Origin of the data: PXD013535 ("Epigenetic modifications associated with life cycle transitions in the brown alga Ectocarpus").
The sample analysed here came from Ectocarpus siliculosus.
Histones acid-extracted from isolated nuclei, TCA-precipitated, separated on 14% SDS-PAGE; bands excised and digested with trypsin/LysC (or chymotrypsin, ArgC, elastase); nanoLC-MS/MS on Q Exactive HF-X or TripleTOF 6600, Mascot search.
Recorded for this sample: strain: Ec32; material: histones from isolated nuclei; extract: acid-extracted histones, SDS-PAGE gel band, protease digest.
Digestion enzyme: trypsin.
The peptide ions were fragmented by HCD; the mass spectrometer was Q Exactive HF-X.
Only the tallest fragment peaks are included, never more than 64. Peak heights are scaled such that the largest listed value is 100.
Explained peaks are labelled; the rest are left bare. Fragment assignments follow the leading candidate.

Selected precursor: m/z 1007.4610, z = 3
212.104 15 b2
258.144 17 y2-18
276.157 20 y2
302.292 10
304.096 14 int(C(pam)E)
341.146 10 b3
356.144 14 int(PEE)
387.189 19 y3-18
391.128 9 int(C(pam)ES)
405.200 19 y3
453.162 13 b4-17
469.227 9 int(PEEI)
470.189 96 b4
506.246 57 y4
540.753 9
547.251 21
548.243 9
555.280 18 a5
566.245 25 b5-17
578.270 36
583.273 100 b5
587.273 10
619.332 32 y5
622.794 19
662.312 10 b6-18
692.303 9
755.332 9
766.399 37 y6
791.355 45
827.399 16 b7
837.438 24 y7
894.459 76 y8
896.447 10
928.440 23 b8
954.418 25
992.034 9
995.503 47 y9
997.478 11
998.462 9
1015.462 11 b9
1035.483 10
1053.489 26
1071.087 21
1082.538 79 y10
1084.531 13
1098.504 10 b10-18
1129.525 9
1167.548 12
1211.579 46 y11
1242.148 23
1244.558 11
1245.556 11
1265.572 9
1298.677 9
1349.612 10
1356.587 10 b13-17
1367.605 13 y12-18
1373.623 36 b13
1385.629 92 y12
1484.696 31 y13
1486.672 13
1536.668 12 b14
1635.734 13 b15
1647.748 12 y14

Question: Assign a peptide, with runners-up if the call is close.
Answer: NPEEIPFTSTGAEYVC(pam)ESTGAFLTEEK (0.90)

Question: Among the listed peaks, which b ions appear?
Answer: b2, b3, b4, b5, b7, b8, b9, b13, b14 and b15.

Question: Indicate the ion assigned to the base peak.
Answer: What appears at m/z 583.273 is b5, namely the first 5 residues (NPEEI), charge 1+.

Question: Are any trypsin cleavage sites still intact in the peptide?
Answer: There are none.

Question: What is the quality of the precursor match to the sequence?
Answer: Compared with the calculated m/z (1007.4621), the error amounts to -1.1 ppm.